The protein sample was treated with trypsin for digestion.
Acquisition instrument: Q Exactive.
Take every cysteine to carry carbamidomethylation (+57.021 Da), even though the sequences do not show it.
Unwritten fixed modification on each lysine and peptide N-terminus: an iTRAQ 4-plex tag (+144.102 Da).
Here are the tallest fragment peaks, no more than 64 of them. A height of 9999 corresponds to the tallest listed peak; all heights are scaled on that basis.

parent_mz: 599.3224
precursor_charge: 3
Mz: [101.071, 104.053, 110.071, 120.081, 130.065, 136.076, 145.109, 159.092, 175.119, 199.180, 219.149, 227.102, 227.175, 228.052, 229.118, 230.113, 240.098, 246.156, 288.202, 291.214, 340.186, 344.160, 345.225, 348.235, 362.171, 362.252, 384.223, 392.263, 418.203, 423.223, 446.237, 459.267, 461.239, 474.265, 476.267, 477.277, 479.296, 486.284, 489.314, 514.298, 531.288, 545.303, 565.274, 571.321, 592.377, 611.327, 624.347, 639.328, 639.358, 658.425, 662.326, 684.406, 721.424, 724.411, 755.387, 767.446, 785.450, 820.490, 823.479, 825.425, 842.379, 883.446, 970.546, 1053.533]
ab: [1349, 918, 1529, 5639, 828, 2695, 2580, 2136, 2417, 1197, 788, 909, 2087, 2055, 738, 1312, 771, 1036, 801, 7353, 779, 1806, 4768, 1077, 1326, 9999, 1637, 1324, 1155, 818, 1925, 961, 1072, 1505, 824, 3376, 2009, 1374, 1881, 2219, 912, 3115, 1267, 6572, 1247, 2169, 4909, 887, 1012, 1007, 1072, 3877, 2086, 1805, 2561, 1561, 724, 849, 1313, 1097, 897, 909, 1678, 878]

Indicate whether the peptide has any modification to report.
No, there is none to report.

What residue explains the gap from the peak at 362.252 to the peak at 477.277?
gap=115.025; residue=aspartate (D); residue mass=115.027

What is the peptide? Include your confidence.
TVPELTQQMFDAK (confidence 99%)

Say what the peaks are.
362.252 y2, 291.214 y1, 571.321 b4, 120.081 immonium F, 624.347 y4, 345.225 b2, 684.406 b5, 477.277 y3, 145.109 cleaved tag, 755.387 y5, 767.446 b6-H2O, 101.071 immonium Q, 230.113 int TQ, 246.156 b1, 459.267 y3-H2O, 104.053 immonium M, 227.102 int PE, 883.446 y6, 340.186 int PEL, 785.450 b6

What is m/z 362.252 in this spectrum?
The peak at m/z 362.252 belongs to y2, i.e. the last 2 residues (AK), charge 1+.

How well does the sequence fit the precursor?
The error is +1.3 ppm, given a calculated m/z of 599.3216.